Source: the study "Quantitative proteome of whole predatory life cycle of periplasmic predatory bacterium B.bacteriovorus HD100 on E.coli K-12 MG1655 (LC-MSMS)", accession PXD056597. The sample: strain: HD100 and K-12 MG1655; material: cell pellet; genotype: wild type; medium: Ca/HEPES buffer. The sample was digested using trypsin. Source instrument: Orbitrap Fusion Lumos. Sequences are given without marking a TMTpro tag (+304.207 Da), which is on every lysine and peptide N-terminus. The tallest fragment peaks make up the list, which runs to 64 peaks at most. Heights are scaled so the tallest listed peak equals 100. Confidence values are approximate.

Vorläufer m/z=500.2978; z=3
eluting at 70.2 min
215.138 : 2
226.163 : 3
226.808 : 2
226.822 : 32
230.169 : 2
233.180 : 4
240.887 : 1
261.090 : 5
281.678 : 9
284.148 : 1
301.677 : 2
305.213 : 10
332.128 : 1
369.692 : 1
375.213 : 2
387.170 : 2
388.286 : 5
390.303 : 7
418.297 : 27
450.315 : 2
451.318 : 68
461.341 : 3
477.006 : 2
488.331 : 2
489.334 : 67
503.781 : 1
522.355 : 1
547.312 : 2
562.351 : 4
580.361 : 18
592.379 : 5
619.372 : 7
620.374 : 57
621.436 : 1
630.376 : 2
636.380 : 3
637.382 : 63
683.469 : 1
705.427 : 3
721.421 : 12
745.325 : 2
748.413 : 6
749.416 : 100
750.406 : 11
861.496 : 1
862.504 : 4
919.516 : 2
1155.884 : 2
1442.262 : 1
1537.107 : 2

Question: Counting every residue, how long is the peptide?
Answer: Its length is 8 residues.

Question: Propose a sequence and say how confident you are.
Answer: LAMELGEK
Match probability: 0.99

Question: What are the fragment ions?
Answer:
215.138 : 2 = unknown
226.163 : 3 = y1 2+
226.808 : 2 = unknown
226.822 : 32 = unknown
230.169 : 2 = unknown
233.180 : 4 = unknown
240.887 : 1 = unknown
261.090 : 5 = internal-ME
281.678 : 9 = y2-H2O 2+
284.148 : 1 = unknown
301.677 : 2 = unknown
305.213 : 10 = intact tag
332.128 : 1 = internal-AME
369.692 : 1 = unknown
375.213 : 2 = unknown
387.170 : 2 = unknown
388.286 : 5 = unknown
390.303 : 7 = a1
418.297 : 27 = b1
450.315 : 2 = unknown
451.318 : 68 = y1
461.341 : 3 = a2
477.006 : 2 = unknown
488.331 : 2 = unknown
489.334 : 67 = b2
503.781 : 1 = unknown
522.355 : 1 = unknown
547.312 : 2 = unknown
562.351 : 4 = y2-H2O
580.361 : 18 = y2
592.379 : 5 = a3
619.372 : 7 = y3-H2O
620.374 : 57 = b3
621.436 : 1 = unknown
630.376 : 2 = unknown
636.380 : 3 = unknown
637.382 : 63 = y3
683.469 : 1 = unknown
705.427 : 3 = unknown
721.421 : 12 = a4
745.325 : 2 = unknown
748.413 : 6 = unknown
749.416 : 100 = b4
750.406 : 11 = unknown
861.496 : 1 = y5-H2O
862.504 : 4 = b5
919.516 : 2 = b6
1155.884 : 2 = unknown
1442.262 : 1 = unknown
1537.107 : 2 = unknown

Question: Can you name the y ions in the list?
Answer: y1, y2 and y3.

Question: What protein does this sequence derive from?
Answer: Lipoprotein (Bd1037, Q6MP30), residues 29 to 36.